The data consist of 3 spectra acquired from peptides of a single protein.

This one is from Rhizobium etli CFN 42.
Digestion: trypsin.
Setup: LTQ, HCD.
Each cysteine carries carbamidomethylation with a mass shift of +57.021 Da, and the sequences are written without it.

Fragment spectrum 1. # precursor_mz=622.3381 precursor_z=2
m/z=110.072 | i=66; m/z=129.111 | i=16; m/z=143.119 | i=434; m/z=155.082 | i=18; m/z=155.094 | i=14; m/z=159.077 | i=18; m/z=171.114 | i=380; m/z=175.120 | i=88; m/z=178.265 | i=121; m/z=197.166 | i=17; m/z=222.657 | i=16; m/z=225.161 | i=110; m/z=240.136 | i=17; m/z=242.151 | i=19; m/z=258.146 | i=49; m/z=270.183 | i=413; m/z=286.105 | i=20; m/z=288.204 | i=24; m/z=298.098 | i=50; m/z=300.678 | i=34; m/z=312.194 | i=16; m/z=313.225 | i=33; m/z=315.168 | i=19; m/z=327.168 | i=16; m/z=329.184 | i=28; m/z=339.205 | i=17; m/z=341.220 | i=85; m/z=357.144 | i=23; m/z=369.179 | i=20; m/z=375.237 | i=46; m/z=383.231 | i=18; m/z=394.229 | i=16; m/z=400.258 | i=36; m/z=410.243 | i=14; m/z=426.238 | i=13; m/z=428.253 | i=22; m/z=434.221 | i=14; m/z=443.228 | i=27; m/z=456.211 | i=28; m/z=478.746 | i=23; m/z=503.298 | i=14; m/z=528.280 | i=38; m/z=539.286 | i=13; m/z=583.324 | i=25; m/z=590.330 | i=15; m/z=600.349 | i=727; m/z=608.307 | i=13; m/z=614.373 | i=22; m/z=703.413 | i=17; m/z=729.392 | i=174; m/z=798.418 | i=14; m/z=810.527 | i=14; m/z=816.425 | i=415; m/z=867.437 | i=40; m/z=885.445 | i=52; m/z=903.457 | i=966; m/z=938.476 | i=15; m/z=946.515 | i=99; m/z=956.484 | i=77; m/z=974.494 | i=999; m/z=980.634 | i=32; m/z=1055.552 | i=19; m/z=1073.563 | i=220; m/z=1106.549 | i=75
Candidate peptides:
1. GIVASSEPQSLR: 99%
Fragment matches: a2+ 143.119; internal AS 159.077; b2+ 171.114; y1+ 175.120; internal VAS-H2O 240.136; internal VAS 258.146; b3+ 270.183; y2+ 288.204; a4+ 313.225; internal QSL 329.184; b4+ 341.220; y3+ 375.237; a5+ 400.258; b5-H2O+ 410.243; internal PQSL 426.238; b5+ 428.253; y8-H2O++ 443.228; y9-H2O++ 478.746; y4+ 503.298; y10-H2O++ 528.280; y5-NH3+ 583.324; y5+ 600.349; y6+ 729.392; y7-H2O+ 798.418; y7+ 816.425; y8-H2O+ 885.445; y8+ 903.457; y9+ 974.494; y10-H2O+ 1055.552; y10+ 1073.563

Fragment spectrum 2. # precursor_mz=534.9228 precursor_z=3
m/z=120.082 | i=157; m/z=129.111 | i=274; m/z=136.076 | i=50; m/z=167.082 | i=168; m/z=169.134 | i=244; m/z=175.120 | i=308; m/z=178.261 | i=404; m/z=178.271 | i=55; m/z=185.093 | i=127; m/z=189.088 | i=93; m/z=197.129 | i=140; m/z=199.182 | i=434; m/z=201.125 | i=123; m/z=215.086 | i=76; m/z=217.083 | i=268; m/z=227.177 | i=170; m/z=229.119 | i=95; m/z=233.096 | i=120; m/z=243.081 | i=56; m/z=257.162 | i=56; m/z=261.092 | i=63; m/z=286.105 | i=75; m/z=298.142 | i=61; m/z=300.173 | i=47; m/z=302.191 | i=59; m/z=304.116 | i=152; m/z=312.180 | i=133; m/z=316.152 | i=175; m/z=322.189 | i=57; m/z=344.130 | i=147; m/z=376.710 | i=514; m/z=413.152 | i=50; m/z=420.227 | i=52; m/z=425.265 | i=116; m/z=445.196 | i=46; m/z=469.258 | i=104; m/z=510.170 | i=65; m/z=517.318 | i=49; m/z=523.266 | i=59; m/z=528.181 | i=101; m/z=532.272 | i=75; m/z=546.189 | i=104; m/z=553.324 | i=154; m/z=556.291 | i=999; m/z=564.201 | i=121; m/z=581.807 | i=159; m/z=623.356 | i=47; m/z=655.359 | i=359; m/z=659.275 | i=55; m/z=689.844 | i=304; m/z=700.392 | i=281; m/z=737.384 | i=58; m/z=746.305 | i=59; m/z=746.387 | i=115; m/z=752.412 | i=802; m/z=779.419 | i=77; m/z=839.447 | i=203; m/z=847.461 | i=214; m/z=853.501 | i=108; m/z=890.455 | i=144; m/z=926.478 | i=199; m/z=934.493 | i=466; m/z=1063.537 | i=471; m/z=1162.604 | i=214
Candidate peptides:
1. EMTSDISSPVSFFR: 99%
Fragment matches: immonium F 120.082; y1+ 175.120; a2+ 233.096; b2-H2O+ 243.081; b2+ 261.092; internal TSD-H2O 286.105; internal SDI-H2O 298.142; internal TSD 304.116; internal SDI 316.152; y2+ 322.189; b3-H2O+ 344.130; y6++ 376.710; y7++ 420.227; y3+ 469.258; b5-H2O+ 546.189; y4+ 556.291; b5+ 564.201; y5+ 655.359; b6-H2O+ 659.275; b7-H2O+ 746.305; y6+ 752.412; y7+ 839.447; y8+ 926.478
Probably mixed in: ILSEVESFFQIHR (3+, m/z 535.62): b2+ 227.177; y2+ 312.180; y3+ 425.265; y4+ 553.324; y5+ 700.392; y6+ 847.461; y7+ 934.493; y8+ 1063.537; y9+ 1162.604

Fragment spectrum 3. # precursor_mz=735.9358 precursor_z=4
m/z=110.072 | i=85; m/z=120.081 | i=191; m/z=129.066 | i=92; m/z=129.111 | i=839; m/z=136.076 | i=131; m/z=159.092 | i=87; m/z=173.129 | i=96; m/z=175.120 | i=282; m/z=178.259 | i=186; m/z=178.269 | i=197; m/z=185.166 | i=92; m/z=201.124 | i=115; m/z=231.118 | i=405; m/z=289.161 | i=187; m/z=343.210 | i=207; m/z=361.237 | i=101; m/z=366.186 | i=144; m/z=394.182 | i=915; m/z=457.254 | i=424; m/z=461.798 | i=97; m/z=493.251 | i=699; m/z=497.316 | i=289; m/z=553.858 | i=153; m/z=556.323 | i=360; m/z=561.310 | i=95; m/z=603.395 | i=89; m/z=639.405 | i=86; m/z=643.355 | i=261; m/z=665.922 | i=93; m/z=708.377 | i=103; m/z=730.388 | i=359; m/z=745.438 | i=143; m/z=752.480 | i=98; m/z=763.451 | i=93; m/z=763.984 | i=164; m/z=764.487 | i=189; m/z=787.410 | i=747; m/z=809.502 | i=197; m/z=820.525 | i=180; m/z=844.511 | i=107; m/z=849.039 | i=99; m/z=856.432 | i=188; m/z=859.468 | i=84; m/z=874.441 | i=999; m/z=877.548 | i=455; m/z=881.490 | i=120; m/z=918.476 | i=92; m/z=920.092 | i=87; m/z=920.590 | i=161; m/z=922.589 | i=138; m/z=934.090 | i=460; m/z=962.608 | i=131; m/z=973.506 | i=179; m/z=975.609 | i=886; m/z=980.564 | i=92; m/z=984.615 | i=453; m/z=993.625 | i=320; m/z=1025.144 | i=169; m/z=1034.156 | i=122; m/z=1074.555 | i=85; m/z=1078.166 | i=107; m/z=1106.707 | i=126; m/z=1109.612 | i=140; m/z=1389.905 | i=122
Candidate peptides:
1. GAVARLAIGLALVAIHLGGITVSGSSVNPAR: 99%
Fragment matches: immonium H 110.072; b2+ 129.066; internal TV-CO 173.129; y1+ 175.120; internal TV 201.124; y3+ 343.210; y4+ 457.254; b10++ 461.798; b11++ 497.316; b12++ 553.858; y5+ 556.323; b13++ 603.395; y6+ 643.355; y7+ 730.388; b8+ 752.480; b16++ 763.984; b16++ iso1 764.487; y8+ 787.410; b9+ 809.502; b17++ 820.525; b18++ 849.039; y9-H2O+ 856.432; y18-H2O++ 859.468; y9+ 874.441; b19++ 877.548; b10+ 922.589; b20++ 934.090; y10+ 973.506; b11-H2O+ 975.609; b21++ 984.615; b11+ 993.625; b22-H2O++ 1025.144; b22++ 1034.156; y11+ 1074.555; b12+ 1106.707; b15+ 1389.905

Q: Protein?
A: Probable water channel protein (RHE_PD00339, Q8KKR9).

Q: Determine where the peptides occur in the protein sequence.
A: GAVARLAIGLALVAIHLGGITVSGSSVNPAR (148-178), GIVASSEPQSLR (215-226), EMTSDISSPVSFFR (232-245).

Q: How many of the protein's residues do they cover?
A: Of the 257 residues in the protein, the peptides cover 57, or 22%.